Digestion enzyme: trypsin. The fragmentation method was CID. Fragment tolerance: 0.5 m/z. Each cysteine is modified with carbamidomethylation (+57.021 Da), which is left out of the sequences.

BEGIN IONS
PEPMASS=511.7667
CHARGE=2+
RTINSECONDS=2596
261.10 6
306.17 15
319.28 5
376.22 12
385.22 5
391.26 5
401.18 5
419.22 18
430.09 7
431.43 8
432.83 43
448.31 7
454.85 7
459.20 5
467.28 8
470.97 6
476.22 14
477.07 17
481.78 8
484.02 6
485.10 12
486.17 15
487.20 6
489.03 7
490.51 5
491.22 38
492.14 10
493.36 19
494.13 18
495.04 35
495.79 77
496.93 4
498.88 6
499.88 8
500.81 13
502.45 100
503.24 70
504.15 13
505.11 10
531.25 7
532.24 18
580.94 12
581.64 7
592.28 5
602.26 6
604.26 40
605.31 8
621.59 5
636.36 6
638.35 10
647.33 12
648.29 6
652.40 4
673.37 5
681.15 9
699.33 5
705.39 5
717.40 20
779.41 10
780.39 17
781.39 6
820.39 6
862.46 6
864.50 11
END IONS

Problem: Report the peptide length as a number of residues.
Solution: Its length is 10 residues.

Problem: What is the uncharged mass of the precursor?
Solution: 1021.519 Da; that is (m/z − 1.00728) times 2.

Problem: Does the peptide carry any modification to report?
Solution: No, there is none to report.

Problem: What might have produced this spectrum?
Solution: SAFLLDGGSR (confidence 0.99)

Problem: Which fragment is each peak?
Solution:
y3: 319.28
y4: 376.22
y5: 491.22
y6: 604.26
y7: 717.40
y8: 864.50
y8++: 432.83
b3: 306.17
b4: 419.22
b5: 532.24
b6: 647.33
y7-H2O: 699.33
b4-H2O: 401.18
a4: 391.26
a9: 820.39
prec-H2O++: 502.45
y5 M+1: 492.14
y6 M+1: 605.31
b6 M+1: 648.29